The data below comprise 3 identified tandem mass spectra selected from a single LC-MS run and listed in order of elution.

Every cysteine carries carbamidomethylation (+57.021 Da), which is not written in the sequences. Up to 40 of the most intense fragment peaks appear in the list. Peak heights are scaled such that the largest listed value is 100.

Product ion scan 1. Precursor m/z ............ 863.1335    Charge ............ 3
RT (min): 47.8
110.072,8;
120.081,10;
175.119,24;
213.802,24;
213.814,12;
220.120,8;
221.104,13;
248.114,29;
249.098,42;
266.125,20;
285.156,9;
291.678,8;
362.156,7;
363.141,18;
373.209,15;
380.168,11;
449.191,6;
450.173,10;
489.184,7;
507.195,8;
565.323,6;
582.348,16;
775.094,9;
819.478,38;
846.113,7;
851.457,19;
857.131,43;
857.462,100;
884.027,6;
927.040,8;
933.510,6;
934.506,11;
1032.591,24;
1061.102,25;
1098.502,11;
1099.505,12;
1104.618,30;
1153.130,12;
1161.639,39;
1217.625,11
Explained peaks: {"175.12": "y_1 +R", "582.35": "y_5", "291.68": "y_5^2", "819.48": "y_16^2", "927.04": "y_18^2 +SK", "1032.59": "y_20^2 +PN", "1061.10": "y_21^2 +G", "1104.62": "y_22^2 +S", "1161.64": "y_23^2 +N", "266.13": "b_2 +QH", "380.17": "b_3 +N", "565.32": "y_5-NH3", "1153.13": "y_23-NH3^2", "248.11": "b_2-H2O", "249.10": "b_2-NH3", "362.16": "b_3-H2O", "363.14": "b_3-NH3", "449.19": "b_4-H2O", "450.17": "b_4-NH3", "507.20": "b_5-NH3", "857.13": "precursor-H2O^3", "857.46": "precursor-NH3^3", "110.07": "imm(H)", "120.08": "imm(F)"}
Leading candidate: QHNSGPNSKPVVSFIAGLTAPPGRR (prob. 90%)
PTMs: none
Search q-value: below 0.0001
Protein's organism: Homo sapiens

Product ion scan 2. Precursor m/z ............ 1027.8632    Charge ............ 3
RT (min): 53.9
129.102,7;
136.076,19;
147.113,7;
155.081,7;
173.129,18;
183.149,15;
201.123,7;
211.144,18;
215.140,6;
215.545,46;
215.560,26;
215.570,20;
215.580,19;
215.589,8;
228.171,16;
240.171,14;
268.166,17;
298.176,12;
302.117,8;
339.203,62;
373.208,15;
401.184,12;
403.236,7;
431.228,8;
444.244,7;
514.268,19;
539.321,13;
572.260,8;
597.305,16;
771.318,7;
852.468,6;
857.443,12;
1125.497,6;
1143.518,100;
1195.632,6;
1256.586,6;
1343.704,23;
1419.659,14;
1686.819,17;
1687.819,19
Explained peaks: {"147.11": "y_1 +K", "373.21": "y_3 +PE", "444.24": "y_4 +A", "1143.52": "y_10", "572.26": "y_10^2", "1419.66": "y_12 +YI", "1686.82": "y_15 +PGI", "201.12": "b_2 +SL", "298.18": "b_3 +P", "539.32": "b_5 +LQ", "129.10": "y_1-H2O", "1125.50": "y_10-H2O", "173.13": "a_2", "268.17": "int(PGI)", "302.12": "int(PGM[Oxidation])", "339.20": "int(PLQ)", "401.18": "int(PGM[Oxidation]V)", "431.23": "int(PGIY)", "514.27": "int(PGM[Oxidation]VI)", "136.08": "imm(Y)", "1687.82": "y_15 13C"}
Leading candidate: SLPLQPGM[Oxidation]VITIEPGIYIPEDDKDAPEK (prob. 90%)
PTMs: oxidation on M8
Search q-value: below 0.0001
Protein's organism: Homo sapiens

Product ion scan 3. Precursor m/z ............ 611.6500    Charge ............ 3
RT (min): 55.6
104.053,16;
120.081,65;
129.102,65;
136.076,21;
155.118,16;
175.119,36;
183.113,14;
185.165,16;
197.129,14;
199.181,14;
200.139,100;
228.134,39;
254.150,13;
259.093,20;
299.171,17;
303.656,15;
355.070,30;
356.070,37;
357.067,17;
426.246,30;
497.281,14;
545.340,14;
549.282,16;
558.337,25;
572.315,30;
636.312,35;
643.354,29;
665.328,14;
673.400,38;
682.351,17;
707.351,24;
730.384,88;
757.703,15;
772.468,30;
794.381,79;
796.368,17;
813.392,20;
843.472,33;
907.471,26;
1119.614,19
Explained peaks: {"175.12": "y_1 +R", "549.28": "y_4 +NM[Oxidation]L", "636.31": "y_5 +S", "707.35": "y_6 +A", "794.38": "y_7 +S", "907.47": "y_8 +L", "228.13": "b_2 +NI", "299.17": "b_3 +A", "682.35": "b_7", "813.39": "b_8 +M", "572.32": "y_5-CH4SO", "643.35": "y_6-CH4SO", "730.38": "y_7-CH4SO", "843.47": "y_8-CH4SO", "665.33": "b_7-NH3", "796.37": "b_8-NH3", "200.14": "a_2", "104.05": "imm(M)"}
Leading candidate: NIANPTAMLLSASNM[Oxidation]LR (prob. 99%)
PTMs: oxidation on M15
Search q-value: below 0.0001
Protein's organism: Homo sapiens

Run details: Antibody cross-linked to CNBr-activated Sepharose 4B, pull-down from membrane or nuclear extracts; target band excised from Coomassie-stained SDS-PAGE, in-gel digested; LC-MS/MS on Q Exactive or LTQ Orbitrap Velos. Digest: trypsin. Tandem mass spectra were obtained by HCD.